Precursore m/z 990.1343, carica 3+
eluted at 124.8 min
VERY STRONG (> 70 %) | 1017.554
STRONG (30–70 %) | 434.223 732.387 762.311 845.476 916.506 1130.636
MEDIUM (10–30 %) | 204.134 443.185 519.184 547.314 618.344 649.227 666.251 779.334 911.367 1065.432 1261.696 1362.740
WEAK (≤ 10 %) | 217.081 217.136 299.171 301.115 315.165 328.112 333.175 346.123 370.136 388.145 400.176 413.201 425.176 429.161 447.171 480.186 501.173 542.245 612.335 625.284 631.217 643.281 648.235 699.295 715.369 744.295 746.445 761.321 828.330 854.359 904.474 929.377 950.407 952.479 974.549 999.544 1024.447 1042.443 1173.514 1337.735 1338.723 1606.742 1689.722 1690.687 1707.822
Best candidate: ADNSMFIGNDPVTDETMITALNALTEGK (prob. 0.99)
Modified residues: none
Molecular formula: C125H202N32O47S2
Calculated monoisotopic mass: 2967.3842 Da
Precursor mass error: -1.0 ppm
Matched intensity: 81%
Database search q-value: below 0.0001
From protein: Biopolymer transport protein ExbD (exbD, P0ABV4)
Residues the ladder does not order: A1-N3, G8-N9, P11-V12, T13-E15, G27-K28
Ion assignments:
ion	m/z
y2	204.134
int. TD	217.081
int. ALN	299.171
b3	301.115
y3-H2O	315.165
int. TDE-H2O	328.112
y3	333.175
int. TDE	346.123
b4-H2O	370.136
b4	388.145
int. DPVT	413.201
y4	434.223
int. TDET	447.171
int. NSMF	480.186
b5-H2O	501.173
b5	519.184
int. PVTDE	542.245
y5	547.314
y6	618.344
b6-H2O	648.235
b6-NH3	649.227
b6	666.251
y7-NH3	715.369
y7	732.387
b7-H2O	761.321
b7-NH3	762.311
b7	779.334
y8	845.476
y9	916.506
b9	950.407
y18++	952.479
y10-H2O	999.544
y10	1017.554
b10	1065.432
y11	1130.636
y12	1261.696
y13	1362.740
b16-H2O	1689.722
b16-NH3	1690.687
y16	1707.822

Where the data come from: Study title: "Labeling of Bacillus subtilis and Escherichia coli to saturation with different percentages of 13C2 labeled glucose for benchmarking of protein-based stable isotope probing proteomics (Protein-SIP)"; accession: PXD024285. Organisms in this study: Escherichia coli and Bacillus subtilis subsp. subtilis 6051-HGW. Sample conditions: strain: K12; material: cells; medium: M9 minimal medium with glucose; treatment: glucose-2-13C labeling; dose: 0% 13C2 glucose (natural abundance). Digestion: trypsin. Setup: Q Exactive Plus, HCD.